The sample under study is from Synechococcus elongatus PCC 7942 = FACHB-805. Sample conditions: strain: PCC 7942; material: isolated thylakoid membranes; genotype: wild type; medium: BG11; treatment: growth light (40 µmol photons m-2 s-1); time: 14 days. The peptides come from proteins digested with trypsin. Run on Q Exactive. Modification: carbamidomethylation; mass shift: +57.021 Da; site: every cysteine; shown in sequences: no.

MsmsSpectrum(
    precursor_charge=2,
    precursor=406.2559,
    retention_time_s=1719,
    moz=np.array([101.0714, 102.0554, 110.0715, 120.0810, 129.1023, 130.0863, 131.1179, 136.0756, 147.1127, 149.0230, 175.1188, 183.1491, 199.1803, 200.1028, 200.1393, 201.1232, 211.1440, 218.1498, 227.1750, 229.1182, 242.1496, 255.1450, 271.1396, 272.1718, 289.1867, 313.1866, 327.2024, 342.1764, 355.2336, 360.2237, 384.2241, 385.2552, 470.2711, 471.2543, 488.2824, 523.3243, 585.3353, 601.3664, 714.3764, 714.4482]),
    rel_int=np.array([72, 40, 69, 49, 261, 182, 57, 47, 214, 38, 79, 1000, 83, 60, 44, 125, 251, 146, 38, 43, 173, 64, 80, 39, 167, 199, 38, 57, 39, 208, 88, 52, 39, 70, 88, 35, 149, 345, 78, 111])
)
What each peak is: 183.1491 is a2 | 601.3664 is y6 | 129.1023 is y1-H2O | 211.1440 is b2 | 147.1127 is y1 | 360.2237 is y4 | 313.1866 is int LQA | 130.0863 is y1-NH3 | 242.1496 is int LQ | 289.1867 is y3 | 218.1498 is y2 | 201.1232 is y2-NH3 | 714.4482 is y7 | 488.2824 is y5 | 384.2241 is int LQAA | 199.1803 is int IL-CO | 271.1396 is int QAA | 101.0714 is imm(Q) | 471.2543 is y5-NH3 | 200.1028 is int QA | 342.1764 is int QAAA | 200.1393 is y2-H2O | 355.2336 is int ILQ | 227.1750 is int IL | 523.3243 is b5
Proposed peptide: PILQAAAK [0.99]
Modifications: none; Monoisotopic mass: 810.4963 Da; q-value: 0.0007